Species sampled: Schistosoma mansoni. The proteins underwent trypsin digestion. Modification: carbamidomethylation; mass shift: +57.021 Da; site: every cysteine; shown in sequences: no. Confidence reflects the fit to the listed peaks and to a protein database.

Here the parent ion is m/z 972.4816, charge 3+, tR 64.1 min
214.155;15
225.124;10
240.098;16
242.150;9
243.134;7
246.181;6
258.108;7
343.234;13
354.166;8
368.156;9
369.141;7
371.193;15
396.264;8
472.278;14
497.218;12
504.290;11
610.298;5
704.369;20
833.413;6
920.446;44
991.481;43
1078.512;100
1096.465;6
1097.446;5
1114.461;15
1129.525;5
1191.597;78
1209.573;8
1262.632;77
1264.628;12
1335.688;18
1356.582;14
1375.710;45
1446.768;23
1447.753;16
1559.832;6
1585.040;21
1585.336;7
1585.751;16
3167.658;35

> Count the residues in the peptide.
Residues: 26.

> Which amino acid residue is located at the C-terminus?
That is arginine (R).

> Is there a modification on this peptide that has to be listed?
Modifications to report: none.

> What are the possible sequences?
QLEQQENEDLELALALSASEAESNKR
Conf.: 99%

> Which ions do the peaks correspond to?
214.155 a2, 225.124 b2-NH3, 240.098 internal EQ-H2O, 242.150 b2, 243.134 internal LE, 258.108 internal EQ, 354.166 b3-NH3, 371.193 b3, 504.290 y4, 704.369 y6, 833.413 y7, 920.446 y8, 991.481 y9, 1078.512 y10, 1096.465 b9-H2O, 1097.446 b9-NH3, 1114.461 b9, 1191.597 y11, 1262.632 y12, 1356.582 b11, 1375.710 y13, 1446.768 y14, 1559.832 y15

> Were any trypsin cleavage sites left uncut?
Cleavage did not occur after K25; the total is 1.

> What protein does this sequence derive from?
Hepatocyte growth factor-regulated tyrosine kinase substrate (A0A3Q0KJA8), residues 248 to 273; it is shared, with other genes numbering 1.

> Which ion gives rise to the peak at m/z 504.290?
Peak at m/z 504.290, assigned y4: the last 4 residues (SNKR), charge 1+.